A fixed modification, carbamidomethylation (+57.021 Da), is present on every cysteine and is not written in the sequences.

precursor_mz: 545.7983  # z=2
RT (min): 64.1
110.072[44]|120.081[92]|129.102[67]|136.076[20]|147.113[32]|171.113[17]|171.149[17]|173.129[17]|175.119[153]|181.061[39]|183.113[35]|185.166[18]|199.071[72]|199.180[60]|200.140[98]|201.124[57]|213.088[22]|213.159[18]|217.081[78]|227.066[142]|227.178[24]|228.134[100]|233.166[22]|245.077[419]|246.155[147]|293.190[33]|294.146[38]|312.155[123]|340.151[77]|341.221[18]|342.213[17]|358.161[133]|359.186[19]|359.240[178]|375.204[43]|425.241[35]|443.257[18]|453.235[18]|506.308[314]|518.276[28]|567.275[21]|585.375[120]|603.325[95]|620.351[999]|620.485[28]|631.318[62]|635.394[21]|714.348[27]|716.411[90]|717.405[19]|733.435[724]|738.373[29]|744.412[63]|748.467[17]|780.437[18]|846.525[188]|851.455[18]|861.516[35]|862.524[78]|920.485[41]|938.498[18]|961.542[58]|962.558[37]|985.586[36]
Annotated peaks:
- 175.119: y1
- 246.155: y2
- 359.240: y3
- 506.308: y4
- 620.351: y5
- 733.435: y6
- 846.525: y7
- 961.542: y8
- 245.077: b2
- 358.161: b3
- 342.213: y3-NH3
- 603.325: y5-NH3
- 716.411: y6-NH3
- 227.066: b2-H2O
- 340.151: b3-H2O
- 453.235: b4-H2O
- 567.275: b5-H2O
- 714.348: b6-H2O
- 217.081: a2
- 199.180: IL-CO internal
- 200.140: LN-CO internal
- 227.178: IL internal
- 228.134: LN internal
- 341.221: ILN internal
- 375.204: LNF internal
- 120.081: Imm-F
Interpretation: EDILNFLAR [near certain, 99%]
Share of listed intensity explained: 75%
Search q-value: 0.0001
Neutral mass: 1089.582 Da
Stretches of unproven order: none

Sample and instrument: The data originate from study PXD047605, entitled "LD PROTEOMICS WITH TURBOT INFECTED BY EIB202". Species of origin: Scophthalmus maximus. Experimental condition: material: liver lipid droplets; time: 48 hours post-injection; treatment: PBS injection (control). Protease: trypsin. Instrument: Q Exactive HF, HCD.